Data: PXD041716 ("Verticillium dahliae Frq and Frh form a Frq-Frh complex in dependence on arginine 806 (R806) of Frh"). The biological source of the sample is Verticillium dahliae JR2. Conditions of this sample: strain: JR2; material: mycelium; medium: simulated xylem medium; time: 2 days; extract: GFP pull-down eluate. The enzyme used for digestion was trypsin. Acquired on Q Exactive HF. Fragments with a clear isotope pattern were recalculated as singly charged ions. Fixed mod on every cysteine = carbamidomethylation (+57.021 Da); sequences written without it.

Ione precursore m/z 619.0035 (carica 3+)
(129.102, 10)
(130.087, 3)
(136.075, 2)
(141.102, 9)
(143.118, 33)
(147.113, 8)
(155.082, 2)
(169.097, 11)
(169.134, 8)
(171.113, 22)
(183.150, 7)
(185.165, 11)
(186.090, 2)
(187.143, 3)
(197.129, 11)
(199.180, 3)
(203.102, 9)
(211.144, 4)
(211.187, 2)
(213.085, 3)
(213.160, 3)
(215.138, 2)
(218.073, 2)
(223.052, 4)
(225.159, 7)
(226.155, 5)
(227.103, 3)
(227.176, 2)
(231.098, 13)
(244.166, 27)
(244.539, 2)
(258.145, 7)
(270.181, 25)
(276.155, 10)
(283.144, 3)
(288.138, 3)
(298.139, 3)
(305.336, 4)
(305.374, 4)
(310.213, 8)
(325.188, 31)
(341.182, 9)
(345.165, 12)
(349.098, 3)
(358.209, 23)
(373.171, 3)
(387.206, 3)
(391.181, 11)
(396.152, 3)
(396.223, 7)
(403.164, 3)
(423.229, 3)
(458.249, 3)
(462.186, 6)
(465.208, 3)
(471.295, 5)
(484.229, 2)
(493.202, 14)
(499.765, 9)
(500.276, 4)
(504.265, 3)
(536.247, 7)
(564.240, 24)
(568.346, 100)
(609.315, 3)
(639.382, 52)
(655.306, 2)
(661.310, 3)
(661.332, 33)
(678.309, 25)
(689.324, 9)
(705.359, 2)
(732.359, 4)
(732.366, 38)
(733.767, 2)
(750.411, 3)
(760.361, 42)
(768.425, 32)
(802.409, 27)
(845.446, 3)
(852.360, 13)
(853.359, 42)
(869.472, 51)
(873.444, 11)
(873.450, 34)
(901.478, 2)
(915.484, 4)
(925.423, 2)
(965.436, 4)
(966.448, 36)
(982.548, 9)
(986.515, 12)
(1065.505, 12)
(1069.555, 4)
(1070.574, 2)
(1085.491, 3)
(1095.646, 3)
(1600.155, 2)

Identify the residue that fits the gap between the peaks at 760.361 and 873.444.
Here the gap is 113.083, a match for leucine or isoleucine (L/I) with its residue mass of 113.084.

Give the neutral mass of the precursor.
The m/z less the proton mass (1.00728), all multiplied by 3, is 1853.989 Da.

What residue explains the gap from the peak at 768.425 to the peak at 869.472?
A difference of 101.047 is observed; it matches threonine (T), residue mass 101.048.

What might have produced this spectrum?
APEEHPVLLTEAPINPK [confident]

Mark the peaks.
y5+: 568.346
y6+: 639.382
y8+: 869.472
b7+: 760.361
a7+: 732.366
y7+: 768.425
internal-PIN: 325.188
y2+: 244.166
b5+: 564.240
y3+: 358.209
internal-PEEH: 493.202
b8+: 873.444
b2+: 169.097
y1-H2O+: 129.102
a2+: 141.102
y9+: 982.548
y3-NH3+: 341.182
internal-PEEHPV: 689.324
y1+: 147.113
internal-PVL: 310.213
internal-APIN: 396.223
a5+: 536.247
y4+: 471.295
y2-H2O+: 226.155
b10-H2O+: 1069.555
a8+: 845.446
y1-NH3+: 130.087
b3+: 298.139
internal-EEH: 396.152
y10+: 1095.646
y7-H2O+: 750.411

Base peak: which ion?
The ion observed at m/z 568.346 is y5+. It represents the last 5 residues (PINPK), charge 1+.

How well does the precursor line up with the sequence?
Error 0.0 ppm vs. calculated m/z 619.0035.

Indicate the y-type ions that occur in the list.
y1, y2, y3, y4, y5, y6, y7, y8, y9 and y10.